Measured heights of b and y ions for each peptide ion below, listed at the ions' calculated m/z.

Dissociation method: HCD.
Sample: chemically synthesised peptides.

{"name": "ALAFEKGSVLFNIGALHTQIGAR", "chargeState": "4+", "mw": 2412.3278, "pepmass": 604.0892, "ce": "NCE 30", "m_z": [175.12,185.13,256.17,303.18,391.72,403.23,416.26,448.26,452.25,483.78,504.29,508.79,512.29,532.28,544.32,568.83,582.33,590.33,625.85,628.03,639.35,645.37,660.37,671.04,695.89,699.39,717.39,720.06,743.74,755.93,781.44,782.43,804.43,848.98,877.49,895.51,903.49,941.54,966.55,1006.06,1016.58,1023.57,1136.65,1163.65,1250.70,1277.69], "relInt": [5,35,10,8,21,2,6,11,2,7,5,1,100,5,8,41,2,2,52,7,1,29,4,5,3,41,3,11,44,10,2,31,11,2,12,11,22,3,5,2,17,20,2,4,1,4], "annotation": ["y1","b2","b3","y3","y7++","b4","y4","y8++","b9++","y9++","y14+++","b10++","y10++","b5","y5","y11++","b11++","b17+++","y12++","y18+++","b12++","y6","b6","y19+++","b13++","y13++","b7","y20+++","y21+++","y14++","y22+++","y7","b8","y16++","y17++","y8","b9","y18++","y9","y19++","b10","y10","y11","b11","y12","b12"]}

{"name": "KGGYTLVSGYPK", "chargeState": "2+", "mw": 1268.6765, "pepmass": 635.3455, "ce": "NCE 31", "m_z": [147.11,186.12,243.15,244.17,406.21,407.23,464.25,507.26,551.28,620.34,650.35,719.41,763.43,806.44,863.46,864.48,1026.53,1027.55,1084.57,1141.59], "relInt": [7,4,2,100,6,6,4,3,15,8,10,8,9,4,11,14,40,25,9,37], "annotation": ["y1","b2","b3","y2","b4","y3","y4","b5","y5","b6","y6","b7","y7","b8","b9","y8","b10","y9","y10","y11"]}

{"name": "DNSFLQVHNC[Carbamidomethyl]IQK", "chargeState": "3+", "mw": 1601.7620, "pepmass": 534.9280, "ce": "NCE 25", "m_z": [147.11,230.08,275.17,317.11,400.20,449.73,513.76,548.29,570.30,643.84,662.33,687.35,744.37,799.39,898.46,1026.51], "relInt": [5,28,1,7,6,11,16,3,100,44,8,94,1,11,8,3], "annotation": ["y1","b2","y2","b3","y6++","y7++","y8++","y4","y9++","y10++","y5","y11++","y12++","y6","y7","y8"]}